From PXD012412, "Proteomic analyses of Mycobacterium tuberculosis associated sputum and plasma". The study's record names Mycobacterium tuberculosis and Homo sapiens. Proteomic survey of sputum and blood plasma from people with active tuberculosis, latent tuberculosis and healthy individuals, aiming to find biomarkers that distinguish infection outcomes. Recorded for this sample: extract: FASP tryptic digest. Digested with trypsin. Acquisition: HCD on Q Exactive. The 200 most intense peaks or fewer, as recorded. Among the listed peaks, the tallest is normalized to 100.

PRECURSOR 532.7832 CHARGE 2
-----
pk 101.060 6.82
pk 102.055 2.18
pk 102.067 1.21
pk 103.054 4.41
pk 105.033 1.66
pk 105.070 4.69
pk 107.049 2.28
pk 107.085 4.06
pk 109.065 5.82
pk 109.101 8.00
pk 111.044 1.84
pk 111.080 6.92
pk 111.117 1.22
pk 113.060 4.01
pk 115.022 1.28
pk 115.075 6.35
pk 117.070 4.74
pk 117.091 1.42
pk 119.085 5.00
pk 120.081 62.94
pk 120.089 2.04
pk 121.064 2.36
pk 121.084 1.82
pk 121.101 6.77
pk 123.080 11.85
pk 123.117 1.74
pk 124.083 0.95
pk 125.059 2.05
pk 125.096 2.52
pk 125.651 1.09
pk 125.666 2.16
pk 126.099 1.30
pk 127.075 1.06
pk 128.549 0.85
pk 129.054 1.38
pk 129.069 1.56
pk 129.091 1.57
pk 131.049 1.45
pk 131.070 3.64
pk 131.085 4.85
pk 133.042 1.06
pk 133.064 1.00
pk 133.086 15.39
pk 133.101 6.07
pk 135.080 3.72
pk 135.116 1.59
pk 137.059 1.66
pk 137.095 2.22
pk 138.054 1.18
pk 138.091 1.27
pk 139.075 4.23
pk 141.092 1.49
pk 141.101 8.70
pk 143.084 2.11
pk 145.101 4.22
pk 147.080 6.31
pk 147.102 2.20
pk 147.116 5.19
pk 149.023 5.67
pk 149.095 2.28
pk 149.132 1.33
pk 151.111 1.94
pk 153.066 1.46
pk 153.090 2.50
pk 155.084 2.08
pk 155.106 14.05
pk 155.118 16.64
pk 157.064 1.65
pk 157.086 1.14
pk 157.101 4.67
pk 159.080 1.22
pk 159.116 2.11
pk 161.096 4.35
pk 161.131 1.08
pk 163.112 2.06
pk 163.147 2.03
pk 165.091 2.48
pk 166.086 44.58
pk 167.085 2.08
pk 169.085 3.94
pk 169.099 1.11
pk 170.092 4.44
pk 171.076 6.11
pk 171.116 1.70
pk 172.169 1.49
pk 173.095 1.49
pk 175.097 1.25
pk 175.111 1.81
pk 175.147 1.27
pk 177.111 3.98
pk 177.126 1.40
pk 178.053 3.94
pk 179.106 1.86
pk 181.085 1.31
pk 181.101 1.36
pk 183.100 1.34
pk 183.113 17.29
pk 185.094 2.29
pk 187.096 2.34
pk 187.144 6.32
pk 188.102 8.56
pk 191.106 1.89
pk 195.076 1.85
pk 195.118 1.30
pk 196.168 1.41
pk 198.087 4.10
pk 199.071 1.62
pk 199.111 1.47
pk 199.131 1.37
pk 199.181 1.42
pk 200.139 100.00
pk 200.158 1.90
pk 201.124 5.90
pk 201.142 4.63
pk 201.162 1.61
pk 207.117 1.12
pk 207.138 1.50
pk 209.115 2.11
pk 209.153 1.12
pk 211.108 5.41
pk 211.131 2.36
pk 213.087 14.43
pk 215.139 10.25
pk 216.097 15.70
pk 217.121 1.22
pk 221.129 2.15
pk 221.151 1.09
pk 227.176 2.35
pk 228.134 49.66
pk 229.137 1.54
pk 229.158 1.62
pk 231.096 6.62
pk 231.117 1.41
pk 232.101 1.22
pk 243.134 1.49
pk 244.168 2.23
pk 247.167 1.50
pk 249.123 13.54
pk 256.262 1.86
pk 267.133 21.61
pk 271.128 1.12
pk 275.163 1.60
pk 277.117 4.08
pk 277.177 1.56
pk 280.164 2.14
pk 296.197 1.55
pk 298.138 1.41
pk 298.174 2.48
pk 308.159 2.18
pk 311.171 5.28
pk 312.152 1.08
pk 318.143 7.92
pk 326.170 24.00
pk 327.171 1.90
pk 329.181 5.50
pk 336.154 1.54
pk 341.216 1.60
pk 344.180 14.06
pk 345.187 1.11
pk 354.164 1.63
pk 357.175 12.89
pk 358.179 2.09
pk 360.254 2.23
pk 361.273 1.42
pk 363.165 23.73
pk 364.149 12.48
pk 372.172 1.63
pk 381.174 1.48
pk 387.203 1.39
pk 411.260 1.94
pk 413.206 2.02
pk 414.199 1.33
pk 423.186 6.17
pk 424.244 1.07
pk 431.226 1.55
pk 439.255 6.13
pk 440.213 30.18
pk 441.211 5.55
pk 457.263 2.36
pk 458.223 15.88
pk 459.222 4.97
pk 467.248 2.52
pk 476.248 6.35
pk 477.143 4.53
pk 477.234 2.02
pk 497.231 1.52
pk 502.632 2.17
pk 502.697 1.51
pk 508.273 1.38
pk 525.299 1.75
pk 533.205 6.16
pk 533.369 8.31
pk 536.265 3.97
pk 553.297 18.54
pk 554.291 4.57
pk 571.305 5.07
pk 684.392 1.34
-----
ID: NIETIINTF - secure
Mods: none
Elemental formula: C48H77N11O16
Calculated monoisotopic mass: 1063.5550 Da
Intensity explained: 54%
Measured neutral mass: 1063.552 Da
Peptide ends: one end was not made by the enzyme
Fragment ions: Imm-E = 102.055, Imm-F = 120.081, Imm-F iso1 = 121.084, y1 = 166.086, internal TI-CO = 187.144, internal NT-CO = 188.102, internal NT-H2O = 198.087, internal II-CO = 199.181, a2 = 200.139, a2 iso1 = 201.142, b2-NH3 = 211.108, internal ET-H2O = 213.087, internal TI = 215.139, internal NT = 216.097, internal II = 227.176, b2 = 228.134, b2 iso1 = 229.137, internal ET = 231.096, internal ET iso1 = 232.101, internal IE = 243.134, y2-H2O = 249.123, y2 = 267.133, internal IET-H2O = 326.170, internal IET-H2O iso1 = 327.171, a3 = 329.181, internal IIN = 341.216, internal IET = 344.180, internal IET iso1 = 345.187, b3 = 357.175, b3 iso1 = 358.179, y3-H2O = 363.165, y3-NH3 = 364.149, y3 = 381.174, b4-H2O = 440.213, internal IETI = 457.263, b4 = 458.223, b4 iso1 = 459.222, y4-H2O = 476.248, y4-NH3 = 477.234, b5-H2O = 553.297, b5 = 571.305, b6 = 684.392